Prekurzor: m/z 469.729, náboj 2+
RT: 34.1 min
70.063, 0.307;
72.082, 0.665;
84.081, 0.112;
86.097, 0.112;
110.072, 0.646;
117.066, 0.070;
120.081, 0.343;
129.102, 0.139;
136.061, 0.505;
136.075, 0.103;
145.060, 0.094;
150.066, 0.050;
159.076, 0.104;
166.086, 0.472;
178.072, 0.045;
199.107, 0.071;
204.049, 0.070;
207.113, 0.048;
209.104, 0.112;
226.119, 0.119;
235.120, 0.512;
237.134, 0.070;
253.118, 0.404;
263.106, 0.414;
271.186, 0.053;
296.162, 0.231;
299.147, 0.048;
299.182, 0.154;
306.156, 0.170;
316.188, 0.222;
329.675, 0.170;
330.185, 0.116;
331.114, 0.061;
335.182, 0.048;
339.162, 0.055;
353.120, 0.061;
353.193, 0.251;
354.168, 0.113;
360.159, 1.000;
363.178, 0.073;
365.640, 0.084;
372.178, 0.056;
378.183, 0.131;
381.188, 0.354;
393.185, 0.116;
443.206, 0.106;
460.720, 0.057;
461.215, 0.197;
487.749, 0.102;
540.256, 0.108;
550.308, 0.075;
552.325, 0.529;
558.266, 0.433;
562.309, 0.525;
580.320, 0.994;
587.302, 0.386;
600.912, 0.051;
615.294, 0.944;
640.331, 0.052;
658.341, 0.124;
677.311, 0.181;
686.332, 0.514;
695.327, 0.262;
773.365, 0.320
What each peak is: 166.086 y1, 253.118 y2, 461.215 y4, 558.266 y5, 695.327 y6, 145.060 b2, 381.188 b4, 615.294 b6, 686.332 b7, 773.365 b8, 443.206 y4-H2O, 540.256 y5-H2O, 677.311 y6-H2O, 339.162 y6-H2O(2+), 226.119 b3-H2O, 363.178 b4-H2O, 299.147 b6-H2O(2+), 378.183 b8-H2O(2+), 117.066 a2, 353.193 a4, 587.302 a6, 658.341 a7, 460.720 p-H2O(2+), 159.076 int AS, 209.104 int HA, 235.120 int HP, 237.134 int VH, 306.156 int PHA, 372.178 int HPH, 393.185 int PHAS, 70.063 imm P, 72.082 imm V, 110.072 imm H, 120.081 imm F
Matches:
* GSVHPHASF, 0.99
Elemental formula: C42H59N13O12; Calculated mass: 937.4406 Da; Intensity explained: 58%; Protein's organism: Homo sapiens; Measured neutral mass: 937.443 Da; Order not fixed by the main ion series: G1-S2

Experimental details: Sample origin: Homo sapiens. The workflow contained no protease digestion step. Acquisition instrument: orbitrap.